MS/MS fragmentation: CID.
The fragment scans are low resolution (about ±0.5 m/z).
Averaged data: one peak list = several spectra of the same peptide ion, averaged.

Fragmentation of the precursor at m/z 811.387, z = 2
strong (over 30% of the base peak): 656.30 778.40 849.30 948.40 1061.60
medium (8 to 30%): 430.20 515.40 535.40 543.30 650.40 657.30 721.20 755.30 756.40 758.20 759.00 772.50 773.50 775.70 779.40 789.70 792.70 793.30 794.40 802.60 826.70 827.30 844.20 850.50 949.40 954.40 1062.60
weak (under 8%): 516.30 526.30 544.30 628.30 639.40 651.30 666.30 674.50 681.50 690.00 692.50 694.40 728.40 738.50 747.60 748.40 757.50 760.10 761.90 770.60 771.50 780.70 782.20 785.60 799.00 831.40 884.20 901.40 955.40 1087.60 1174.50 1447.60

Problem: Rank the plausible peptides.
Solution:
1. ENGM[+15.9949]IIVAGADC[+57.0215]SIR	0.99

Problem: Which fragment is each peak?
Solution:
m/z 849.30: y8
m/z 778.40: y7
m/z 948.40: y9
m/z 656.30: b6-H2O
m/z 1061.60: y10
m/z 755.30: b7-H2O
m/z 650.40: y5
m/z 543.30: b5-H2O
m/z 779.40: y7 M+1
m/z 949.40: y9 M+1
m/z 721.20: y6
m/z 773.50: b7
m/z 430.20: b4-H2O
m/z 535.40: y4
m/z 802.60: prec-H2O^2
m/z 827.30: b8-NH3
m/z 1062.60: y10 M+1
m/z 954.40: b10-H2O
m/z 690.00: y13^2
m/z 651.30: y5 M+1
m/z 1087.60: b11
m/z 674.50: b6
m/z 831.40: y8-H2O
m/z 901.40: b9
m/z 1447.60: b14

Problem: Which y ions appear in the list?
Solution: y4, y5, y6, y7, y8, y9, y10 and y13.

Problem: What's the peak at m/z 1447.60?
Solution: Ion b14 is the peak at m/z 1447.60: the first 14 residues (ENGMIIVAGADCSI), charge 1+.